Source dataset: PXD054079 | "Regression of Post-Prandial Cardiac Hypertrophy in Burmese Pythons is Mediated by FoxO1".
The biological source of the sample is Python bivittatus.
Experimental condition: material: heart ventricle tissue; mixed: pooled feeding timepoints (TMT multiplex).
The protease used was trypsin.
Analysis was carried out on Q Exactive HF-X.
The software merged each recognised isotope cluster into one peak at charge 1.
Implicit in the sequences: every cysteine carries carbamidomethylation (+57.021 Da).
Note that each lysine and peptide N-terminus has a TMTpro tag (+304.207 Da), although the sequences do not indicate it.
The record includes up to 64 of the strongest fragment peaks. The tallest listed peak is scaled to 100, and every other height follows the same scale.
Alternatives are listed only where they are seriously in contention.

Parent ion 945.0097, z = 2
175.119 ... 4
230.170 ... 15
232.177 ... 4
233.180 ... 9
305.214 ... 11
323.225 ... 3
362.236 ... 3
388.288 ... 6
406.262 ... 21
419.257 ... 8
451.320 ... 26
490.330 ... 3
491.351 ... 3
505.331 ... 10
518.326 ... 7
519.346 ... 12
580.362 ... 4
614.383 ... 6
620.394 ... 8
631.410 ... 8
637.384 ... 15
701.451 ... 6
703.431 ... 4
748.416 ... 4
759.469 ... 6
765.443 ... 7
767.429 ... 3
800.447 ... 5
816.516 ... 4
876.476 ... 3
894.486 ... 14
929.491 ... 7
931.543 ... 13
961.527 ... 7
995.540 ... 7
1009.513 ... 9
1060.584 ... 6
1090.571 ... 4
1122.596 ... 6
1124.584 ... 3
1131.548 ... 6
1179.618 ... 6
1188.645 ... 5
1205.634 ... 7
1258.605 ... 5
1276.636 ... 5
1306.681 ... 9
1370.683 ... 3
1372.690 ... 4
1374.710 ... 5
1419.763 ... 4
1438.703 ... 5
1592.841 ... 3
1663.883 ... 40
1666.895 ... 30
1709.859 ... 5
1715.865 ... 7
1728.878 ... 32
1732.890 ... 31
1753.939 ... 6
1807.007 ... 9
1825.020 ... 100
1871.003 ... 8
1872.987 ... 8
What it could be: {"TITM(ox)LDEQGEK": 0.99}
Modified residues: oxidation on M4; Intensity explained: 34%; Source protein: Synaptosomal-associated protein (SNAP23, A0A9F2WCM7); Position in protein: 44-54; Protein's organism: Python bivittatus
Ions assigned:
mz,ion
451.320,y1 +K
580.362,y2 +E
637.384,y3 +G
765.443,y4 +Q
894.486,y5 +E
1009.513,y6 +D
1122.596,y7 +L
1370.683,y9 +TM(ox)
406.262,b1 +T
519.346,b2 +I
620.394,b3 +T
767.429,b4 +M(ox)
995.540,b6 +LD
1124.584,b7 +E
1438.703,b10 +QGE
748.416,y4-NH3
876.476,y5-H2O
1205.634,y8-CH4SO
1306.681,y9-CH4SO
1419.763,y10-CH4SO
703.431,b4-CH4SO
816.516,b5-CH4SO
931.543,b6-CH4SO
1060.584,b7-CH4SO
1188.645,b8-CH4SO
1374.710,b10-CH4SO
491.351,a2
305.214,tag ion